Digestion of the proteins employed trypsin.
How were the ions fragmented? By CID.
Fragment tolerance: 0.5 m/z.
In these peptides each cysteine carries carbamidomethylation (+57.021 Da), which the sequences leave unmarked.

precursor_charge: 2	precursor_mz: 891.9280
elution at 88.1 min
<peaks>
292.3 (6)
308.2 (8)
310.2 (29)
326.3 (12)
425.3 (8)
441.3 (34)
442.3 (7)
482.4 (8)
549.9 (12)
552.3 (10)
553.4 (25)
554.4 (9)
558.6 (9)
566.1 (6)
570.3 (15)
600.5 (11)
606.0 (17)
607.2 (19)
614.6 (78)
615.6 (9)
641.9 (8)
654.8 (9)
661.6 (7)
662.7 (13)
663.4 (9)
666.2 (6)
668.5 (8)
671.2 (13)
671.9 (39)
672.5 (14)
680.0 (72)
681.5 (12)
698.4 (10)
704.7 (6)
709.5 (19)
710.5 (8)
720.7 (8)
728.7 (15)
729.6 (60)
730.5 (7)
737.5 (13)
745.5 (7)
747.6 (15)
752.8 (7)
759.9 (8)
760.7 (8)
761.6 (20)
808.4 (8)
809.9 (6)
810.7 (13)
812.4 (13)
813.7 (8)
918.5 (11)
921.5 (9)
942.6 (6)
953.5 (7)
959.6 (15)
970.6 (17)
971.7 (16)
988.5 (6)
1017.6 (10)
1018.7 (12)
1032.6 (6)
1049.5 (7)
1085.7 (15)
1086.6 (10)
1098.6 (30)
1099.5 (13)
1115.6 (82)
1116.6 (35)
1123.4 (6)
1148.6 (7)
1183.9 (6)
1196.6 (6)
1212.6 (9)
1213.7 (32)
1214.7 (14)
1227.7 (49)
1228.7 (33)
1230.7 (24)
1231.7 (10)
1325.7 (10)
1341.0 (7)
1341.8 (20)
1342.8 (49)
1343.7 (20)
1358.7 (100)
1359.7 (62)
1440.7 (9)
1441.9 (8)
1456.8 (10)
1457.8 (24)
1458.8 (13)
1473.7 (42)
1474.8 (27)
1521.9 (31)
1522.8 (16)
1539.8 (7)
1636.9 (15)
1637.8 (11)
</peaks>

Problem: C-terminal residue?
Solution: Lysine (K)

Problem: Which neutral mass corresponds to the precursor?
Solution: The expression (m/z − 1.00728) × 2 evaluates to 1781.841 Da.

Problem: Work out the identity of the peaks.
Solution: y2-H2O at 292.3; b3-H2O at 308.2; y2 at 310.2; b3 at 326.3; b4 at 425.3; y3 at 441.3; y3 13C at 442.3; b5 at 553.4; b5 13C at 554.4; y8++ at 558.6; y4 at 570.3; b6 at 668.5; b11++ at 671.9; y10++ at 680.0; y5 at 698.4; y11++ at 729.6; b12++ at 737.5; y6 at 812.4; y7-NH3 at 942.6; b8-H2O at 953.5; y7 at 959.6; b9 at 1085.7; b9 13C at 1086.6; y8-NH3 at 1098.6; y8-NH3 13C at 1099.5; y8 at 1115.6; y8 13C at 1116.6; b10-NH3 at 1196.6; y9-H2O at 1212.6; b10 at 1213.7; b10 13C at 1214.7; y9 at 1230.7; y9 13C at 1231.7; b11-NH3 at 1325.7; b11 at 1342.8; b11 13C at 1343.7; y10 at 1358.7; y10 13C at 1359.7; y11-NH3 at 1440.7; y11-NH3 13C at 1441.9; b12-NH3 at 1456.8; y11 at 1457.8; y11 13C at 1458.8; b12 at 1473.7; b12 13C at 1474.8; b13 at 1636.9; b13 13C at 1637.8

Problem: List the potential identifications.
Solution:
- DPIVQDRFNQEMYK - 99%

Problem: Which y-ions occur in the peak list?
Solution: y2, y3, y4, y5, y6, y7, y8, y9, y10 and y11.

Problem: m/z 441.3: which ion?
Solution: Ion y3 is the peak at m/z 441.3: the last 3 residues (MYK), charge 1+.